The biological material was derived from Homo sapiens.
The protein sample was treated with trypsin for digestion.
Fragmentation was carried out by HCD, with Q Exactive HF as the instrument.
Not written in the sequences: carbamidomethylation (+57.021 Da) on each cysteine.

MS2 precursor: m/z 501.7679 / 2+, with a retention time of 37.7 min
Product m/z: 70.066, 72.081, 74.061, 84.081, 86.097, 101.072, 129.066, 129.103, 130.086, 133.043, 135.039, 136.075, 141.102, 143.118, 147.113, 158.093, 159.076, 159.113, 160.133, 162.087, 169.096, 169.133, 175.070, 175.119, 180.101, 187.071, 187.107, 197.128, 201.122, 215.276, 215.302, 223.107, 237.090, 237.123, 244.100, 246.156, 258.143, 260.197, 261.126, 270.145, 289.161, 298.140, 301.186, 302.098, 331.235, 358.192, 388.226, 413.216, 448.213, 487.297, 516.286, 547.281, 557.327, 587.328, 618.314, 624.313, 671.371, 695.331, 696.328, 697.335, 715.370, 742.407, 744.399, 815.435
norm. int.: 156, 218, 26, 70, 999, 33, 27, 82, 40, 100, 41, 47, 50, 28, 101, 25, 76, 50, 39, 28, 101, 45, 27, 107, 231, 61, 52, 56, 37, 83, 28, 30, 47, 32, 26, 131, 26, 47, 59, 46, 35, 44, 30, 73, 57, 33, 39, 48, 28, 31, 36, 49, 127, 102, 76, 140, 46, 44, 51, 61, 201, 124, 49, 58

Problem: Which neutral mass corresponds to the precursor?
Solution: (m/z − 1.00728) × 2 = 1001.521 Da.

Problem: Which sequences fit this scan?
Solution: LM[Oxidation]ANPEALK (0.99)

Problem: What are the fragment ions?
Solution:
70.066 → imm(P)
84.081 → imm(K-NH3)
86.097 → imm(L/I)
129.103 → y1-H2O
130.086 → y1-NH3
147.113 → y1
197.128 → b2-CH4SO
260.197 → y2
261.126 → b2
298.140 → internal-PEA
331.235 → y3
557.327 → y5
671.371 → y6
742.407 → y7